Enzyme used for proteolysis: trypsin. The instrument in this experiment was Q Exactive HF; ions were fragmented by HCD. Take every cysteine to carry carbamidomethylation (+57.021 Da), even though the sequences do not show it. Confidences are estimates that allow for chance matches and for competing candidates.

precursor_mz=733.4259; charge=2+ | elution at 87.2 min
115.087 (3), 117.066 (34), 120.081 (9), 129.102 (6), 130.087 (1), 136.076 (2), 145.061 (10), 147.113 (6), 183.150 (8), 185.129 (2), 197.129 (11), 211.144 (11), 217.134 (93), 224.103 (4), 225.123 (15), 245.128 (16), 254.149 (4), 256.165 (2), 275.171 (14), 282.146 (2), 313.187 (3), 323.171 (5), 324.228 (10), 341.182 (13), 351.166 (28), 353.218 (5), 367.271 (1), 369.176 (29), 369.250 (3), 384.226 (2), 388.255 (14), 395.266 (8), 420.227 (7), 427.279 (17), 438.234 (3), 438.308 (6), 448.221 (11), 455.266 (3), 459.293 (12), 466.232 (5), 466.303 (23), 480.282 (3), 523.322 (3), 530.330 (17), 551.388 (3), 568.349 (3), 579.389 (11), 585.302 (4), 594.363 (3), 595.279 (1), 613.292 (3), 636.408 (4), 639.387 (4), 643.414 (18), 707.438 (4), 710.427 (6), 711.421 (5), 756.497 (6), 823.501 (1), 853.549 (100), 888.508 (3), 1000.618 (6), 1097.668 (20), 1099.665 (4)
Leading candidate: (pyro)-QLGSPFPLLAAIGAK
P(correct): 0.99
Could also be: nothing close
Mods: cyclisation to pyroglutamate on the N-terminus
Molecular formula: C70H112N16O18
Monoisotopic mass: 1464.8341 Da
Neutral mass: 1464.837 Da
Order not shown by the fragments: Q1-L2, G13-A14
Fragment assignments:
m/z 117.066: GS-CO internal
m/z 120.081: F immonium
m/z 129.102: y1-H2O
m/z 130.087: y1-NH3
m/z 145.061: GS internal
m/z 147.113: y1
m/z 183.150: PL-CO internal
m/z 185.129: LA internal
m/z 197.129: a2
m/z 211.144: PL internal
m/z 217.134: PF-CO internal
m/z 225.123: b2
m/z 245.128: PF internal
m/z 254.149: a3
m/z 256.165: LAA internal
m/z 275.171: y3
m/z 282.146: b3
m/z 313.187: AAIG internal
m/z 324.228: PLL internal
m/z 341.182: a4
m/z 351.166: b4-H2O
m/z 369.176: b4
m/z 369.250: LLAA internal
m/z 388.255: y4
m/z 395.266: PLLA internal
m/z 427.279: y9 2+
m/z 438.234: a5
m/z 448.221: b5-H2O
m/z 455.266: PFPL internal
m/z 459.293: y5
m/z 466.232: b5
m/z 466.303: PLLAA internal
m/z 530.330: y6
m/z 568.349: PFPLL internal
m/z 579.389: PLLAAI internal
m/z 585.302: a6
m/z 613.292: b6
m/z 639.387: PFPLLA internal
m/z 643.414: y7
m/z 756.497: y8
m/z 853.549: y9
m/z 1000.618: y10
m/z 1097.668: y11